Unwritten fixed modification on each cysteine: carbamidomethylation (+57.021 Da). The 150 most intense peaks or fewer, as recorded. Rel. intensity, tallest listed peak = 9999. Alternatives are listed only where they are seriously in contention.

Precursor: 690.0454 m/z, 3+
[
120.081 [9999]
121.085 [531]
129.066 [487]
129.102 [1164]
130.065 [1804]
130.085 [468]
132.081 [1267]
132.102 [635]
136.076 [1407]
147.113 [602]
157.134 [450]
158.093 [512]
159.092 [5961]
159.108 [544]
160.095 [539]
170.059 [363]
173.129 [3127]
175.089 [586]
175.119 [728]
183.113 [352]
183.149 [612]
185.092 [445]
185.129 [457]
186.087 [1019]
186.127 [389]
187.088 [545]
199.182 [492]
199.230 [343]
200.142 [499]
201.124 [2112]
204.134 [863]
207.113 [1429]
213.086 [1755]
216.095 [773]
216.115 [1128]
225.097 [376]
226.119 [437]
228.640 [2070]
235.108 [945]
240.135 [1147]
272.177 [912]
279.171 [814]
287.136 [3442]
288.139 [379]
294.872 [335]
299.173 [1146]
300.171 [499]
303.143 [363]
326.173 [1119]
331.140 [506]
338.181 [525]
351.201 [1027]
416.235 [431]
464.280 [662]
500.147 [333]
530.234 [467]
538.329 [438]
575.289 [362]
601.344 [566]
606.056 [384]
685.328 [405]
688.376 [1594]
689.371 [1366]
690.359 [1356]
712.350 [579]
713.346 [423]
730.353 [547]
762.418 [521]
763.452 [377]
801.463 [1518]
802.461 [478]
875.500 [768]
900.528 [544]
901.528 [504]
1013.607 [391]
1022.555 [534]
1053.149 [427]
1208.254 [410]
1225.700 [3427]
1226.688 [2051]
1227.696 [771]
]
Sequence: ISGWTNALPDLVISHLFGK, 0.99
Chemical formula: C97H150N24O26
Bonds covered: 13 of 18
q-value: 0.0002
Protein: N-myc downstream regulated 1 (NDRG1, A0A8V0YC02)
Location: 203-221
Organism: Gallus gallus
Residues whose order the peaks leave open: I1-S2, G3-T5, N6-A7, P9-D10
Fragment assignments: 147.11 y1, 204.13 y2, 351.20 y3, 464.28 y4, 601.34 y5, 688.38 y6, 801.46 y7, 900.53 y8, 1013.61 y9, 1225.70 y11, 762.42 y14++, 201.12 b2, 730.35 b7, 129.10 y1-H2O, 130.09 y1-NH3, 183.11 b2-H2O, 240.14 b3-H2O, 712.35 b7-H2O, 173.13 a2, 157.13 int AL-CO, 158.09 int NA-CO, 185.09 int PD-CO, 185.13 int AL, 186.09 int NA, 213.09 int PD, 225.10 int SH, 287.14 int TNA, 299.17 int NAL, 331.14 int SGW, 338.18 int ISH, 120.08 immonium F, 159.09 immonium W, 121.09 immonium F M+1, 160.10 immonium W M+1, 288.14 int TNA M+1, 802.46 y7 M+1, 901.53 y8 M+1

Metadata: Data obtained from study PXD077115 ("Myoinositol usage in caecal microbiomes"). Species of origin: Gallus gallus. Sample conditions: material: enrichment culture cell pellet from caecal digesta; treatment: 13C-labelled myo-inositol, 1 mM; dose: 1 mM; time: 8 hour incubation; medium: anaerobic minimal medium, 39 °C. The protease here was trypsin. Measured on Q Exactive HF (HCD).